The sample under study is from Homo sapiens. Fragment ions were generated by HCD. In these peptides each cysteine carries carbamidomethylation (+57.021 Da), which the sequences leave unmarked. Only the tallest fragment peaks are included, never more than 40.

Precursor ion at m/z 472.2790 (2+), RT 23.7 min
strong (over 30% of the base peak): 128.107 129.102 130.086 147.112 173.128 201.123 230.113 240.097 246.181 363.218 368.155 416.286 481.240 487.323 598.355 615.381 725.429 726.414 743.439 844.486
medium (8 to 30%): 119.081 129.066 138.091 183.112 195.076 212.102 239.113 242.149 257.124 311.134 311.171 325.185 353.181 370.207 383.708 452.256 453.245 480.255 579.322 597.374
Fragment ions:
129.066  internal AG
129.102  y1-H2O
130.086  y1-NH3
147.112  y1
173.128  a2
183.112  b2-H2O
201.123  b2
212.102  internal TQ-H2O
230.113  internal TQ
242.149  internal AGL
246.181  y2
257.124  internal QQ
311.171  b3-H2O
370.207  internal QAGL
416.286  y4
487.323  y5
598.355  y6-NH3
615.381  y6
726.414  y7-NH3
743.439  y7
844.486  y8
Assignment: VTQQAGLVK
Conf.: confident, 99%
PTMs: none | Calculated mass: 942.5498 Da | Error: -6.8 ppm | Cleavages seen: 7 of 8 | Source protein: Receptor-type tyrosine-protein phosphatase-like N (PTPRN, Q16849) | Taxon: Homo sapiens | Measured neutral mass: 942.543 Da | Residues the ladder does not order: G6-L7